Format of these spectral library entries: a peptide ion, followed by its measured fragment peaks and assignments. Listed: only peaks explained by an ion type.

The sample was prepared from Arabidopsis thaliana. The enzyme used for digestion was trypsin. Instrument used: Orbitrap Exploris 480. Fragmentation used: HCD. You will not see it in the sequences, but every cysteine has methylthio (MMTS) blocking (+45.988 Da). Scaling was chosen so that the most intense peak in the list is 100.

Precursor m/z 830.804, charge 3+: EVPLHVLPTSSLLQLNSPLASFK
120.081; I=16 <Imm-F>
129.103; I=19 <y1-H2O>
147.113; I=29 <y1>
201.124; I=58 <a2>
229.120; I=27 <b2>
242.151; I=19 <int(LQ)>
286.142; I=15 <int(PTS)>
381.215; I=50 <y3>
447.271; I=27 <int(VPLH)>
452.252; I=30 <y4>
543.806; I=19 <y10-H2O(2+)>
558.312; I=15 <b5-H2O>
560.358; I=28 <int(PLHVL)>
571.815; I=24 <b11-H2O(2+)>
576.317; I=24 <b5>
637.368; I=17 <b12(2+)>
662.388; I=89 <y6>
675.385; I=44 <b6>
749.423; I=52 <y7>
770.459; I=32 <b7-H2O>
788.468; I=64 <b7>
846.442; I=14 <y8-NH3>
863.465; I=95 <y8>
959.516; I=18 <y9-NH3>
976.547; I=100 <y9>
1055.591; I=16 <b20(2+)>
1087.586; I=53 <y10-NH3>
1104.612; I=43 <y10>
1142.623; I=46 <b11-H2O>
1160.629; I=17 <b11>
1217.703; I=17 <y11>
1255.705; I=15 <b12-H2O>
1273.717; I=42 <b12>
1386.811; I=23 <b13>
Estimated probability: 0.99

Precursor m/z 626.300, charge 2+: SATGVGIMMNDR
131.082; I=13 <a2>
159.077; I=24 <b2>
175.120; I=18 <y1>
240.135; I=10 <int(TGV-H2O)>
258.146; I=24 <int(TGV)>
299.136; I=18 <b4-H2O>
317.147; I=7 <b4>
535.230; I=11 <y4>
666.272; I=36 <y5>
779.356; I=14 <y6>
836.378; I=100 <y7>
935.450; I=12 <y8>
992.469; I=24 <y9>
1093.516; I=9 <y10>
Estimated probability: 0.90